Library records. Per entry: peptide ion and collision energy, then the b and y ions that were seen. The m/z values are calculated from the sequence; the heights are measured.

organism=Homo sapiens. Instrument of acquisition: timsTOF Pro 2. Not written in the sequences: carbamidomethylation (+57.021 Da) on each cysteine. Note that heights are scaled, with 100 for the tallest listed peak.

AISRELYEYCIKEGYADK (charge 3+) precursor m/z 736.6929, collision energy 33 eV
542.261 74 y9 2+
553.262 44 y5
557.304 58 b5
623.792 100 y10 2+
643.298 63 b10 2+
670.388 44 b6
682.304 76 y6
699.840 73 b11 2+
810.399 54 y7
833.452 27 b7
923.483 69 y8
962.494 29 b8
1012.475 78 y16 2+
1031.483 43 b17 2+
1083.514 37 y9
1125.557 44 b9
1246.577 45 y10
1285.588 22 b10
1398.672 41 b11

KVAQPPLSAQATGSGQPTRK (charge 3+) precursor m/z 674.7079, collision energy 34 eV
303.214 61 y2
415.728 100 y8 2+
427.266 66 b4
446.766 57 b9 2+
501.314 55 y4
501.770 73 y10 2+
510.795 64 b10 2+
524.319 44 b5
565.799 91 y11 2+
629.373 28 y5
644.834 85 y13 2+
686.394 66 y6
749.902 54 y15 2+
773.426 36 y7
798.429 38 y16 2+
821.488 27 b8
830.448 60 y8
862.458 61 y17 2+
892.525 47 b9
897.977 65 y18 2+
931.496 38 y9
947.511 47 y19 2+
1002.533 27 y10
1020.584 31 b10
1130.591 13 y11
1498.797 13 y15

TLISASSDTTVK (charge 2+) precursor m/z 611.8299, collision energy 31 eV
328.223 42 b3
448.277 46 y4
486.292 49 b5
563.304 35 y5
650.336 67 y6
660.356 47 b7
737.368 77 y7
808.405 35 y8
895.437 100 y9
1008.521 57 y10

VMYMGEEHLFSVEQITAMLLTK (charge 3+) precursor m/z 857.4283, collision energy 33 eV
231.116 19 b2
394.180 12 b3
445.773 23 y8 2+
474.329 17 y4
509.802 18 y9 2+
525.220 12 b4
574.323 18 y10 2+
605.369 15 y5
619.273 23 b10 2+
623.857 16 y11 2+
662.789 13 b11 2+
667.373 24 y12 2+
676.406 59 y6
712.323 22 b12 2+
740.908 31 y13 2+
776.844 18 b13 2+
777.454 100 y7
840.873 22 b14 2+
890.538 21 y8
897.415 15 b15 2+
947.939 9 b16 2+
977.386 6 b8
1018.597 12 y9
1023.532 17 y18 2+
1048.978 15 b18 2+
1089.053 26 y19 2+
1147.639 15 y10
1162.062 24 b20 2+
1170.584 33 y20 2+
1212.586 18 b21 2+
1236.105 19 y21 2+
1237.538 7 b10
1246.708 13 y11
1324.570 9 b11
1333.740 5 y12
1423.638 9 b12
1480.808 14 y13
1593.892 3 y14

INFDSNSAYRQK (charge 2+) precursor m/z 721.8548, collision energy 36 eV
228.134 100 b2
431.272 77 y3
490.230 63 b4
594.336 68 y4
665.373 14 y5
752.405 43 y6
866.448 60 y7
953.480 75 y8
1068.507 40 y9
1215.575 34 y10
1296.597 7 b11

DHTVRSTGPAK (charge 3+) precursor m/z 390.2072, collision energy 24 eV
253.093 39 b2
427.709 90 b8 2+
458.764 100 y9 2+
476.236 97 b9 2+
560.304 56 y6
716.405 56 y7
797.390 62 b7
854.411 32 b8

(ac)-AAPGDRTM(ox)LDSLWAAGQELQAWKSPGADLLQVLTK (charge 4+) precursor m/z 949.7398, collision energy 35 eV
248.160 82 y2
361.245 65 y3
577.843 78 y11 2+
588.372 80 y5
621.359 60 y12 2+
685.406 78 y13 2+
701.456 67 y6
778.446 100 y14 2+
814.540 57 y7
877.994 88 y16 2+
929.567 92 y8
934.536 47 y17 2+
999.057 59 y18 2+
1057.625 64 y10
1063.086 78 y19 2+
1091.597 95 y20 2+
1127.115 48 y21 2+
1154.678 39 y11
1162.634 61 y22 2+
1241.710 35 y12
1255.674 69 y23 2+
1369.805 44 y13

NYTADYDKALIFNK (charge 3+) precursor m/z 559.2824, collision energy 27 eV
261.156 100 y2
317.700 19 y5 2+
408.224 52 y3
521.308 63 y4
578.269 91 b10 2+
634.392 83 y5
634.812 60 b11 2+
708.346 53 b12 2+
765.367 89 b13 2+

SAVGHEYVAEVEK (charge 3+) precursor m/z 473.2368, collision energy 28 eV
258.145 36 b3
375.224 40 y3
457.722 65 b9 2+
504.266 58 y4
552.272 96 y9 2+
575.304 56 y5
580.783 81 y10 2+
581.268 36 b6
630.317 41 y11 2+
665.836 42 y12 2+
674.372 5 y6
744.331 32 b7
837.435 47 y7
843.400 41 b8
966.478 100 y8
1043.479 21 b10

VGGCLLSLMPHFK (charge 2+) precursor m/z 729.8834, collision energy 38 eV
294.181 100 y2
374.149 86 b4
431.240 76 y3
487.233 69 b5
528.293 97 y4
600.317 49 b6
659.333 97 y5
687.349 72 b7
772.417 77 y6
800.433 56 b8
859.449 82 y7
931.474 50 b9
972.534 66 y8
1028.527 53 b10
1085.618 29 y9
1165.586 22 b11
1302.670 67 y11
1359.691 61 y12

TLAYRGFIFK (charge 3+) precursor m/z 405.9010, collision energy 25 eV
294.181 100 y2
501.282 93 y8 2+
535.295 19 b9 2+
557.824 75 y9 2+
767.456 46 y6
809.430 47 b7
930.520 47 y7

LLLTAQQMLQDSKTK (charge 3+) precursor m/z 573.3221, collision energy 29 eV
227.175 23 b2
463.287 14 y4
539.782 39 y9 2+
578.314 30 y5
603.811 40 y10 2+
639.330 31 y11 2+
689.853 100 y12 2+
706.373 30 y6
735.903 21 b13 2+
746.395 79 y13 2+
768.461 17 b7
786.427 17 b14 2+
802.937 74 y14 2+
819.457 24 y7
899.502 12 b8
950.498 20 y8
1078.556 52 y9
1206.615 17 y10
1277.652 25 y11

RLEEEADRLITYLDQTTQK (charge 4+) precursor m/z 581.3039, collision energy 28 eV
360.680 31 y6 2+
376.219 20 y3
417.222 31 y7 2+
477.267 21 y4
498.753 25 y8 2+
500.246 30 b8 2+
528.278 23 b4
556.788 34 b9 2+
605.325 16 y5
613.330 38 b10 2+
657.320 23 b5
663.854 100 b11 2+
720.352 71 y6
745.386 73 b12 2+
801.928 45 b13 2+
833.436 20 y7
833.444 16 y14 2+
859.441 12 b14 2+
973.995 26 b16 2+
996.500 20 y8

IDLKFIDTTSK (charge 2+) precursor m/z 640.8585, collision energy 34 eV
229.118 36 b2
436.240 26 y4
470.297 38 b4
551.267 22 y5
617.366 27 b5
664.351 51 y6
730.450 31 b6
811.420 100 y7
845.477 25 b7
939.515 39 y8
946.524 33 b8
1047.572 28 b9
1052.599 19 y9
1167.626 14 y10